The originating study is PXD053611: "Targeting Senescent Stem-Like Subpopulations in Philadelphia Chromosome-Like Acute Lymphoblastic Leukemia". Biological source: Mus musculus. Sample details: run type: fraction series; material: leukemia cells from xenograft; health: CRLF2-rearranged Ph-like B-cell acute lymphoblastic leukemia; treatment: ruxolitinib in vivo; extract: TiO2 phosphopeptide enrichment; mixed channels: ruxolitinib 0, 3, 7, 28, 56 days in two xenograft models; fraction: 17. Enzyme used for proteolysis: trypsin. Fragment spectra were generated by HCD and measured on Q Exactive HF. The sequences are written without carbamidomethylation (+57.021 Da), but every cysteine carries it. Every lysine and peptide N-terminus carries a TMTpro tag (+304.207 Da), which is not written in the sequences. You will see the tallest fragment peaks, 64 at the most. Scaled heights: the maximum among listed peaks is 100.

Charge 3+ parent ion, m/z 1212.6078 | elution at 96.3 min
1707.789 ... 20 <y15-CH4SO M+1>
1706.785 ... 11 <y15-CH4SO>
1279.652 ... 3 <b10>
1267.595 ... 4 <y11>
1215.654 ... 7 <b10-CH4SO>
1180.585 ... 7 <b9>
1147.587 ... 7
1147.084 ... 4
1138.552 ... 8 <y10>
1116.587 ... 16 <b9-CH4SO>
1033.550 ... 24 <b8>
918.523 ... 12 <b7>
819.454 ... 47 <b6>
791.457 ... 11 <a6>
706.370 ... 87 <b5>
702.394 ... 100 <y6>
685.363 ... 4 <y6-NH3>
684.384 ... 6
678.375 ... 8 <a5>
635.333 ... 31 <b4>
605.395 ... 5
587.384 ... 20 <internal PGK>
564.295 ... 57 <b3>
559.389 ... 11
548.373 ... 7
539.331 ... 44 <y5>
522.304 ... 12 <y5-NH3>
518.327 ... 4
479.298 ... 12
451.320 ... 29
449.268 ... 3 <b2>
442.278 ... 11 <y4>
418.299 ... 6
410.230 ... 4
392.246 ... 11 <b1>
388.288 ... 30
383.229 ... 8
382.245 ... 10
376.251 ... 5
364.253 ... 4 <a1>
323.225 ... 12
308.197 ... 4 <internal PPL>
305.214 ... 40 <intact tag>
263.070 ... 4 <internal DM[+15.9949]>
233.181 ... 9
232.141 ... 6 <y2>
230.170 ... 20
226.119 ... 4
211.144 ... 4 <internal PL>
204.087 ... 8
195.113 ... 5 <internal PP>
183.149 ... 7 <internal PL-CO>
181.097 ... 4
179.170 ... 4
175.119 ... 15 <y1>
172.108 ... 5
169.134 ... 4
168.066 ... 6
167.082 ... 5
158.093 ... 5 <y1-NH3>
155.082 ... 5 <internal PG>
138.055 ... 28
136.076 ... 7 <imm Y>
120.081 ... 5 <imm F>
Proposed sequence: SGDAAIVDM[+15.9949]VPGKPM[+15.9949]CVESFSDYPPLGR
Confidence: 98%
Not ruled out: none close
Chemical formula: C146[13C]14H253N35[15N]4O50S3; Share of listed intensity explained: 72%; Cleavages seen: 17 of 27; Protein match: Elongation factor 1-alpha 1 (Eef1a1, P10126); Position in protein: 396-423; Order not shown by the fragments: P11-V17, S19-D22, P25-L26